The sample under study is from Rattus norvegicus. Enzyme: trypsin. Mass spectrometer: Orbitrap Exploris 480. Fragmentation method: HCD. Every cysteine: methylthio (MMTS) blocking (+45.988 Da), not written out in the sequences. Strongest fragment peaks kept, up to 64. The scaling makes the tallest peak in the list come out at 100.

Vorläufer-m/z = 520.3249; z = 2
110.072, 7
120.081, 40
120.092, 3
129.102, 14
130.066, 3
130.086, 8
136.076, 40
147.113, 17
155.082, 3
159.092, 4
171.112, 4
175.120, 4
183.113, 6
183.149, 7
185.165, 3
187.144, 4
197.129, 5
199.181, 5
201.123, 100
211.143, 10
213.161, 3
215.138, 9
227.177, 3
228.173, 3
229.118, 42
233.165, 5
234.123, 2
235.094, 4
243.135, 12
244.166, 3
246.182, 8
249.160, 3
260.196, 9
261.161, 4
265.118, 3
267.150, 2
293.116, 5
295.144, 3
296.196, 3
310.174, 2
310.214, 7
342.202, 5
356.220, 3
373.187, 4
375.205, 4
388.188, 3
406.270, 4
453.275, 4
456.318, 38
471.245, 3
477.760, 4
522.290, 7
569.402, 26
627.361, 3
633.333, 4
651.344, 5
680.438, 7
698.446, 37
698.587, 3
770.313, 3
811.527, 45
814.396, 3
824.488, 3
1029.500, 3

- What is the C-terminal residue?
  Lysine, i.e. K.

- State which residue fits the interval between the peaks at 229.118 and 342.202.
  Gap 113.084: leucine or isoleucine (L/I), residue mass 113.084.

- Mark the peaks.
  147.113  y1
246.182  y2
456.318  y4
569.402  y5
698.446  y6
811.527  y7
406.270  y7^2+
229.118  b2
342.202  b3
471.245  b4
129.102  y1-18
130.086  y1-17
228.173  y2-18
680.438  y6-18
201.123  a2
183.149  int(LP-28)
185.165  int(IV-28)
199.181  int(LL-28)
211.143  int(LP)
213.161  int(IV)
215.138  int(LE-28)
227.177  int(LL)
243.135  int(LE)
310.214  int(PIV)
356.220  int(LLE)

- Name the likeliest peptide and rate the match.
  DLLELPIVK (0.99)

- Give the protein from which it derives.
  Nuclear pore complex protein Nup98-Nup96 (Nup98, P49793), residues 1258 to 1266.